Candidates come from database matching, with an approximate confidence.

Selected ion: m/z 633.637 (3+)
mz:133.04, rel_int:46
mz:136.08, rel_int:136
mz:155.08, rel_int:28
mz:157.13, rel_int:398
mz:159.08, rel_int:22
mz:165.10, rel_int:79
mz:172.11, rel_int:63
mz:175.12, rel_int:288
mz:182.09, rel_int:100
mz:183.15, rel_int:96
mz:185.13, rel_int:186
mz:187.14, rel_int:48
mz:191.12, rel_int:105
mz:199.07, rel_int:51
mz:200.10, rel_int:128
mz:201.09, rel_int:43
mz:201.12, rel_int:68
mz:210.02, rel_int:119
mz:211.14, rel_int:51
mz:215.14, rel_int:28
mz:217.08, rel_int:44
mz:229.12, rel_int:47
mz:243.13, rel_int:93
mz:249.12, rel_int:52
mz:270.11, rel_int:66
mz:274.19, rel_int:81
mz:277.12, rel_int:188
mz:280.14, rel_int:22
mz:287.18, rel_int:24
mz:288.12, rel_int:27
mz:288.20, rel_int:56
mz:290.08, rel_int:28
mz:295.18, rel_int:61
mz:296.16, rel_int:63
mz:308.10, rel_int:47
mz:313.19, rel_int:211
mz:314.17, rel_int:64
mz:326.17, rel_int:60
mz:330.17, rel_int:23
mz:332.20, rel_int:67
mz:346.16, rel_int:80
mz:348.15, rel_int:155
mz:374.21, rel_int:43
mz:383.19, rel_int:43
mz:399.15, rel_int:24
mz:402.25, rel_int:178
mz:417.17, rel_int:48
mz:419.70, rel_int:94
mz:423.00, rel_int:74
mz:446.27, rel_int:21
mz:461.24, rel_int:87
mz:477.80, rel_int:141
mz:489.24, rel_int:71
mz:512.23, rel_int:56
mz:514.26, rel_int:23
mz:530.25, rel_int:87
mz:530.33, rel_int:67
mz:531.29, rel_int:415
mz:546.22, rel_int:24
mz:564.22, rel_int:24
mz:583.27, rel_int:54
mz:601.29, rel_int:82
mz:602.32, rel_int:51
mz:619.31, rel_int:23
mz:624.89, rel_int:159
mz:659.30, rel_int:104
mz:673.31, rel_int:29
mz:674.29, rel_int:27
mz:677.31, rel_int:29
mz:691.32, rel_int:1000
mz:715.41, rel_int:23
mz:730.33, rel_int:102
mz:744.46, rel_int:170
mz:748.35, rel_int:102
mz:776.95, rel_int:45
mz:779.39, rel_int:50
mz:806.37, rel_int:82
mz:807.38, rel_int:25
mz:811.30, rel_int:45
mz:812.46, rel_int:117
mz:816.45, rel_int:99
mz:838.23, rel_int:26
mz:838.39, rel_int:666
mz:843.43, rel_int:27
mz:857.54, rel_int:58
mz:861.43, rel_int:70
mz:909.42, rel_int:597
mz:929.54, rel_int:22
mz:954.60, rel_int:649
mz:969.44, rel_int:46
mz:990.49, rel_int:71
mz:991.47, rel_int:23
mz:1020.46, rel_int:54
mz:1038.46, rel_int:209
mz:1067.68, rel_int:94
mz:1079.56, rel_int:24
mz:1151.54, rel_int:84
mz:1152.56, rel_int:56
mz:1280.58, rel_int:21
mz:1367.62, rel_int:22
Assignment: ALFEASELEAFC(+57.02)EQVR [99%]
Elemental formula: C83H127N21O28S
Calculated mass: 1897.8880 Da
Backbone bonds with an ion: 14 of 15
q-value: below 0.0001
Protein: PvdL (pvdL, Q9I157)
Position in protein: 1691-1706
Order not fixed by the main ion series: A1-L2
Peak annotations: 133.04 immonium C(cam); 157.13 a2; 159.08 int AS; 175.12 y1; 185.13 b2; 199.07 int SE-H2O; 201.09 int EA; 215.14 int EL-CO; 217.08 int SE; 243.13 int EL; 249.12 int FE-CO; 270.11 int EAS-H2O; 274.19 y2; 277.12 int FE; 288.12 int EAS; 290.08 int C(+57.02)E; 296.16 int LEA-H2O; 308.10 int FC(+57.02); 314.17 int LEA; 330.17 int SEL; 332.20 b3; 346.16 y5 2+; 348.15 int FEA; 402.25 y3; 419.70 y6 2+; 461.24 b4; 514.26 b5-H2O; 531.29 y4; 601.29 b6-H2O; 619.31 b6; 673.31 y5-H2O; 674.29 y5-NH3; 691.32 y5; 730.33 b7-H2O; 748.35 b7; 838.39 y6; 843.43 b8-H2O; 861.43 b8; 909.42 y7; 990.49 b9; 1020.46 y8-H2O; 1038.46 y8; 1151.54 y9; 1367.62 y11

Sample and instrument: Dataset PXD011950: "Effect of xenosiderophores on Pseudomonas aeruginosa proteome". The analysed material came from Pseudomonas aeruginosa PAO1. Recorded for this sample: strain: PAO1; material: cell lysate; medium: iron-starvation medium. Protein cleavage by trypsin. Analysis was carried out on Q Exactive.